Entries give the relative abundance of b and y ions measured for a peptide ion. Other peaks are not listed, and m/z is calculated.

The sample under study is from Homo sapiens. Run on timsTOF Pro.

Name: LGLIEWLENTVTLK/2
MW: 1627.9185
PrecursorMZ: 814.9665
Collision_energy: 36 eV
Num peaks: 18
284.197 75 b3
361.245 100 y3
397.281 42 b4
460.313 35 y4
526.324 74 b5
561.361 51 y5
675.404 38 y6
712.403 51 b6
804.446 84 y7
825.487 45 b7
917.530 66 y8
954.529 37 b8
1068.572 19 b9
1103.609 39 y9
1169.620 34 b10
1232.652 74 y10
1268.688 14 b11
1345.736 31 y11

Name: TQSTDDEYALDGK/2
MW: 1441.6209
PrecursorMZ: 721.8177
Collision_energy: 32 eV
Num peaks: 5
503.282 100 y5
666.346 49 y6
1025.442 80 y9
1126.490 64 y10
1213.522 59 y11

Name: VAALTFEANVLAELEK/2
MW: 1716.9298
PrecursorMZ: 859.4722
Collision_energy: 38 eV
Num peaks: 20
242.150 79 b3
276.155 100 y2
355.234 55 b4
389.239 35 y3
456.282 70 b5
518.282 44 y4
589.319 59 y5
603.350 51 b6
702.403 77 y6
732.393 25 b7
801.472 72 y7
803.430 14 b8
915.515 6 y8
917.473 35 b9
986.552 64 y9
1115.594 26 y10
1129.625 39 b11
1200.662 29 b12
1262.663 72 y11
1363.710 29 y12

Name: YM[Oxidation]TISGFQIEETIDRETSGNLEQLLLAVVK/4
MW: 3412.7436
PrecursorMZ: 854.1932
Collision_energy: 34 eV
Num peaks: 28
311.106 35 b2
345.250 55 y3
412.154 36 b3
416.287 56 y4
442.302 51 y8^2+
506.824 54 y9^2+
529.371 43 y5
563.366 13 y10^2+
612.270 44 b5
620.387 44 y11^2+
642.455 100 y6
669.291 33 b6
692.414 28 y13^2+
755.539 26 y7
816.360 19 b7
883.598 33 y8
885.510 41 y16^2+
944.418 26 b8
965.449 41 b16^2+
999.565 59 y18^2+
1012.640 22 y9
1015.972 21 b17^2+
1050.089 35 y19^2+
1087.999 66 b19^2+
1125.724 38 y10
1145.021 30 b20^2+
1186.545 23 b10
1266.084 16 b22^2+

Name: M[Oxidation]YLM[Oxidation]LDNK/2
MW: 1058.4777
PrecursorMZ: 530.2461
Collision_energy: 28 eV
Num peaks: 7
311.106 67 b2
424.190 46 b3
489.267 100 y4
636.302 69 y5
749.386 62 y6
799.336 78 b6
913.379 38 b7

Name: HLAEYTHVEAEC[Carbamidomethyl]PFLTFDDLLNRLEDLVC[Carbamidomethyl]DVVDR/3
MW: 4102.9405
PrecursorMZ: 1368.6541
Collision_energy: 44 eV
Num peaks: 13
251.150 61 b2
322.187 38 b3
451.230 35 b4
488.283 52 y4
603.310 39 y5
614.293 43 b5
715.341 39 b6
852.400 100 b7
914.983 49 y15^2+
975.493 63 y8
1280.591 28 b11
1284.144 53 y21^2+
1565.235 38 b26^2+

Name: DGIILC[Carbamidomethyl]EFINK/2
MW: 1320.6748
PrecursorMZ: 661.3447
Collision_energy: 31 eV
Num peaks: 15
261.156 37 y2
286.140 98 b3
374.240 43 y3
399.224 29 b4
512.308 40 b5
521.308 46 y4
650.351 37 y5
672.339 23 b6
801.381 13 b7
810.381 100 y6
923.466 89 y7
948.450 18 b8
1036.550 55 y8
1061.534 21 b9
1149.634 8 y9

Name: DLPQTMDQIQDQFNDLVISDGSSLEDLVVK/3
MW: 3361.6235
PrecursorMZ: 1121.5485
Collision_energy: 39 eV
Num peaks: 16
454.230 75 b4
458.334 44 y4
681.362 77 y13^2+
702.403 58 y6
844.951 56 y16^2+
902.519 72 y8
929.403 56 b8
989.551 55 y9
1039.536 7 y19^2+
1042.487 17 b9
1046.573 45 y10
1161.600 36 y11
1170.546 36 b10
1285.573 31 b11
1361.716 100 y13
1460.784 29 y14

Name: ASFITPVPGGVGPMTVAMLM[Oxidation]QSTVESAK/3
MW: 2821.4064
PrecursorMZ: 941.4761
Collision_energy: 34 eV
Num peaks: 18
419.229 70 b4
434.225 34 y4
520.277 83 b5
533.293 28 y5
617.329 57 b6
620.799 81 y11^2+
716.398 48 b7
721.373 93 y7
849.431 76 y8
870.422 34 y16^2+
898.933 49 y17^2+
996.467 32 y9
1026.562 6 b11
1054.015 53 y21^2+
1152.076 100 y23^2+
1240.591 14 y11
1311.628 44 y12
1311.677 32 b14

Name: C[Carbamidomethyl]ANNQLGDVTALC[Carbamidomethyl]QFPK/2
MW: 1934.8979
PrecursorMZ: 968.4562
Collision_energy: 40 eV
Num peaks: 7
244.166 100 y2
346.118 54 b3
519.293 64 y4
588.219 59 b5
679.323 93 y5
863.444 7 y7
964.492 74 y8